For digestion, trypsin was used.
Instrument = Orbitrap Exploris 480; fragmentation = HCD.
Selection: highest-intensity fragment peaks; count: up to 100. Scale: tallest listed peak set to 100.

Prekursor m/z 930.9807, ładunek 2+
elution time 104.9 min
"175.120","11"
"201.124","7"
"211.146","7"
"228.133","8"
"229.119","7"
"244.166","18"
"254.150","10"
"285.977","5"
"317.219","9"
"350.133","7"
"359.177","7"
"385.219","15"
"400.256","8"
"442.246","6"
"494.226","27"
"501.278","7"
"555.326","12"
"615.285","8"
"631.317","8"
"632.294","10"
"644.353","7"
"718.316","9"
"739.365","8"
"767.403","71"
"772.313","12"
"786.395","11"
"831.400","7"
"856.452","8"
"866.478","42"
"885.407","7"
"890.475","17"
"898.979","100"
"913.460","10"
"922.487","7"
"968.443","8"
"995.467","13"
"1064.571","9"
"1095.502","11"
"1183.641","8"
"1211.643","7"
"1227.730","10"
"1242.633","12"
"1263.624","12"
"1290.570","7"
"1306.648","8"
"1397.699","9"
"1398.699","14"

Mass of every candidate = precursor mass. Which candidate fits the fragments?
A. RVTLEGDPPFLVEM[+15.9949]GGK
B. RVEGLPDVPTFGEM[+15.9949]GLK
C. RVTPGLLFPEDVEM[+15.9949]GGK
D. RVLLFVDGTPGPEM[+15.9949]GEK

Best fit: B
Looking at matched b and y ions, we get 0 for A, 11 for B, 0 for C and 0 for D.

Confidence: 0.99
Interpreted peaks: 317.219 is y3+, 385.219 is b3+, 400.256 is y4-CH4SO+, 442.246 is b4+, 555.326 is b5+, 767.403 is b7+, 866.478 is b8+, 898.979 is p-CH4SO++, 995.467 is y9+, 1064.571 is b10+, 1183.641 is a11+, 1211.643 is b11+, 1242.633 is y12-CH4SO+, 1306.648 is y12+, 1397.699 is b13+, 1398.699 is b13+ isotope